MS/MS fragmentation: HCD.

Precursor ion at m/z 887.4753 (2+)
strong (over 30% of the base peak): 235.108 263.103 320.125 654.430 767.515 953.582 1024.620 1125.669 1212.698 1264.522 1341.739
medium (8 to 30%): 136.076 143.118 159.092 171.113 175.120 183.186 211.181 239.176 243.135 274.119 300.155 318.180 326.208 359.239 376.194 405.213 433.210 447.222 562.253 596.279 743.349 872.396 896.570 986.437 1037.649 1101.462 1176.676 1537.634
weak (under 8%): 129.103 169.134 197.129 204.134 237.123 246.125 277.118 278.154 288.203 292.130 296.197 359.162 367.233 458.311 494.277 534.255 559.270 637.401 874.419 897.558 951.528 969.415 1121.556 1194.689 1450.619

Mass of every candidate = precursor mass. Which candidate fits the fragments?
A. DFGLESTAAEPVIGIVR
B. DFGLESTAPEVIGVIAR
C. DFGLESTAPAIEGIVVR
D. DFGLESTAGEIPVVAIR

Candidate D, DFGLESTAGEIPVVAIR.

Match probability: 0.99
Assigned peaks: internal GL-CO (143.118) | internal PV-CO (169.134) | internal GL (171.113) | y1 (175.120) | internal PV (197.129) | a2 (235.108) | internal LE (243.135) | b2 (263.103) | y2 (288.203) | a3 (292.130) | internal PVV (296.197) | internal GLE (300.155) | internal FGL (318.180) | b3 (320.125) | y3 (359.239) | internal PVVA (367.233) | a4 (405.213) | b4 (433.210) | internal FGLE (447.222) | y4 (458.311) | a5 (534.255) | b5 (562.253) | y6-NH3 (637.401) | y6 (654.430) | y7 (767.515) | y9 (953.582) | y10 (1024.620) | y11 (1125.669) | y12-H2O (1194.689) | y12 (1212.698) | y13 (1341.739)